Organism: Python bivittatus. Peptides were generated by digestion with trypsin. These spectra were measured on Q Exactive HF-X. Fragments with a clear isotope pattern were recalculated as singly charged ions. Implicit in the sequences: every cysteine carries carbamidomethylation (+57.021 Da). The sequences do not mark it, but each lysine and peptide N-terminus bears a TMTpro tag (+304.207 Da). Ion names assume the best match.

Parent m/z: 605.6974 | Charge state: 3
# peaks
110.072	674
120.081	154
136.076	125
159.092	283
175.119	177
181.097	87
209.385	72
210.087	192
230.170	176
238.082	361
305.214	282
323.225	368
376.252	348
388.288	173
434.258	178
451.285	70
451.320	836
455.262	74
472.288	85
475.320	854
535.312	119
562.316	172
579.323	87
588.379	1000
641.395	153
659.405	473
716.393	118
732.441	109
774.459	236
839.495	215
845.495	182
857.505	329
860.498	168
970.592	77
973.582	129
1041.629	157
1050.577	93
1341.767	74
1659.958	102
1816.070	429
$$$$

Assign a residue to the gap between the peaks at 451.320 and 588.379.
Gap: 137.059 | Match: histidine (H) | Residue mass: 137.059

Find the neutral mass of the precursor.
The value is 1814.070 Da, the product of (m/z − 1.00728) and 3.

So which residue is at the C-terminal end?
Lysine, i.e. K.

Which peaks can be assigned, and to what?
| m/z | ion |
|---|---|
| 110.07 | immonium H |
| 159.09 | immonium W |
| 305.21 | intact tag |
| 376.25 | b1 |
| 451.32 | y1 |
| 475.32 | b2 |
| 588.38 | y2 |
| 641.40 | b4-H2O |
| 659.41 | b4 |
| 774.46 | y3 |
| 839.50 | b6-H2O |
| 845.50 | y4 |
| 857.51 | b6 |
| 970.59 | b7 |
| 1041.63 | b8 |

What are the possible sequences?
AVPSPTIAWHK 99%

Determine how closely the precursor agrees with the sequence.
The theoretical m/z is 605.6973, which gives an error of +0.2 ppm.